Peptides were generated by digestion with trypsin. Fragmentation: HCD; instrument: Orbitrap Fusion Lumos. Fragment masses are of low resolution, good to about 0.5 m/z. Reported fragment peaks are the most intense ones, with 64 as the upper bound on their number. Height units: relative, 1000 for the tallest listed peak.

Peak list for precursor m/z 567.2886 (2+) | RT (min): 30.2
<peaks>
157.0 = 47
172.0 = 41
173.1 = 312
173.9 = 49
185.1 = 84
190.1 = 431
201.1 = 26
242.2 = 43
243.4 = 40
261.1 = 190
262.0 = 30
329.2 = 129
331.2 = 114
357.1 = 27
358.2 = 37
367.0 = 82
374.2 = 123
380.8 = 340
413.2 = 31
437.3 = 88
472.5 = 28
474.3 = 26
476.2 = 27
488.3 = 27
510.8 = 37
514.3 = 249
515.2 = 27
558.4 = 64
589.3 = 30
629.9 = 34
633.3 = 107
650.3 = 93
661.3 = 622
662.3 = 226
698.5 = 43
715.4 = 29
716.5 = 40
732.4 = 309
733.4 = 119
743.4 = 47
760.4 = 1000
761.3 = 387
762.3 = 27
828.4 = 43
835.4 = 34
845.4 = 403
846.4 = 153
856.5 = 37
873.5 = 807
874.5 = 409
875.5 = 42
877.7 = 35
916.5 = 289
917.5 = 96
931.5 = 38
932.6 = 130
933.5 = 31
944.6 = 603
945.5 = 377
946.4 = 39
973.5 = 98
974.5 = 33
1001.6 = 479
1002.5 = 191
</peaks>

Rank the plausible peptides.
RGDGQFVLAGN
Match confidence: 0.99

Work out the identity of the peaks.
y2 +GN (190.1) | y3 +A (261.1) | y4 +L (374.2) | b3 +RGD (329.2) | b5 +GQ (514.3) | b6 +F (661.3) | b6 2+ (331.2) | b7 +V (760.4) | b7 2+ (380.8) | b8 +L (873.5) | b8 2+ (437.3) | b9 +A (944.6) | b10 +G (1001.6) | y2-H2O (172.0) | y2-NH3 (173.1) | y4-NH3 (357.1) | b7-NH3 (743.4) | b8-NH3 (856.5) | a4 (358.2) | a6 (633.3) | a9 (916.5) | a10 (973.5) | parent-H2O 2+ (558.4) | b5 isotope (515.2) | b6 isotope (662.3) | b7 isotope (761.3) | b8 isotope (874.5) | b9 isotope (945.5) | b10 isotope (1002.5)

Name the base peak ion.
The ion at m/z 760.4 is b7, corresponding to the first 7 residues (RGDGQFV), charge 1+.

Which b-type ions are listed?
b3, b5, b6, b7, b8, b9 and b10.

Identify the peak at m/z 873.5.
m/z 873.5, ion b8, the first 8 residues (RGDGQFVL), charge 1+.

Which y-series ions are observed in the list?
y2, y3 and y4.